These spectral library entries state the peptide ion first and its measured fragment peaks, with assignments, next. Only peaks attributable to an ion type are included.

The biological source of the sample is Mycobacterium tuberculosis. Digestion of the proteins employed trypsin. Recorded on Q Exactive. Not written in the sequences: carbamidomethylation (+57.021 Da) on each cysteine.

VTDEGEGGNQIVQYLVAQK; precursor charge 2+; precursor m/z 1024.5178
147.113 30 y1
187.072 15 internal EG
200.104 13 internal AQ
217.082 16 internal TD
245.075 24 internal DE
257.161 15 y2-H2O
258.142 26 y2-NH3
275.171 13 y2
298.142 21 b3-H2O
302.099 20 internal DEG
316.151 20 b3
346.206 100 y3
357.149 11 internal GGNQ
445.272 46 y4
504.283 10 internal IVQY
558.352 32 y5
721.412 21 y6
849.483 23 y7
948.555 37 y8
1061.630 20 y9
1083.463 15 b11-NH3
1360.766 15 y12
1417.787 20 y13
1603.828 13 y15
Confidence in the match: 0.99

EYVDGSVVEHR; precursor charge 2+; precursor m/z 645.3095
136.077 38 immonium Y
175.118 31 y1
265.120 100 a2
293.116 29 b2
312.182 41 y2
540.291 31 y4
783.408 38 y7
898.445 78 y8
997.512 37 y9
Confidence in the match: 0.99